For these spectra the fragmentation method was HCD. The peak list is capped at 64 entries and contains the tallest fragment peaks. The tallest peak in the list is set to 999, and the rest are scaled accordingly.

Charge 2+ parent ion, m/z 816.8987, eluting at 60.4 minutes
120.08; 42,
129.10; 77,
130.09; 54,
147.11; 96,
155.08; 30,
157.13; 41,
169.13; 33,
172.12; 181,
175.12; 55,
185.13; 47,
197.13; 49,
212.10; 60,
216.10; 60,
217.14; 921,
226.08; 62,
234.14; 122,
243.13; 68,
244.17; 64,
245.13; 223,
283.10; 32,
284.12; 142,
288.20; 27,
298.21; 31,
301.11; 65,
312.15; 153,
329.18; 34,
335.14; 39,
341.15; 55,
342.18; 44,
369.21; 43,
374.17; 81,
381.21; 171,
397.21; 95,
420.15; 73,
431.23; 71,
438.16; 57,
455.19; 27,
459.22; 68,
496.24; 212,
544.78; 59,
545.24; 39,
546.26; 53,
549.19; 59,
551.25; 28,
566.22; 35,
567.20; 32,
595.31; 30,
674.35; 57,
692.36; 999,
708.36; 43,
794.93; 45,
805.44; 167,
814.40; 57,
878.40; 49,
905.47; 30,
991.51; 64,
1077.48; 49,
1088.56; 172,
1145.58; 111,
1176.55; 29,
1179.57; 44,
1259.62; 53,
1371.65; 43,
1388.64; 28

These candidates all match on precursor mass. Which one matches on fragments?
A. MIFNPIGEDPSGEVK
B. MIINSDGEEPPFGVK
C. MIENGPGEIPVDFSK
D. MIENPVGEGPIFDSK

Selected: C, MIENGPGEIPVDFSK. How many b and y ions does each candidate match? 4 for A, 3 for B, 15 for C and 8 for D.

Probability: 0.99
Peak annotations: 147.11 [y(1) +K]; 234.14 [y(2) +S]; 381.21 [y(3) +F]; 496.24 [y(4) +D]; 595.31 [y(5) +V]; 692.36 [y(6) +P]; 805.44 [y(7) +I]; 991.51 [y(9) +GE]; 1088.56 [y(10) +P]; 544.78 [y(10) 2+]; 1145.58 [y(11) +G]; 1259.62 [y(12) +N]; 245.13 [b(2) +MI]; 374.17 [b(3) +E]; 545.24 [b(5) +NG]; 129.10 [y(1)-H2O]; 130.09 [y(1)-NH3]; 674.35 [y(6)-H2O]; 1371.65 [y(13)-NH3]; 217.14 [a(2)]; 155.08 [internal GP]; 169.13 [internal PV-CO]; 197.13 [internal PV]; 212.10 [internal GPG]; 243.13 [internal IE]; 283.10 [internal ENG-H2O]; 284.12 [internal PGE]; 301.11 [internal ENG]; 312.15 [internal PVD]; 341.15 [internal GPGE]; 397.21 [internal PGEI]; 459.22 [internal PVDF]; 546.26 [internal PVDFS]; 120.08 [imm(F)]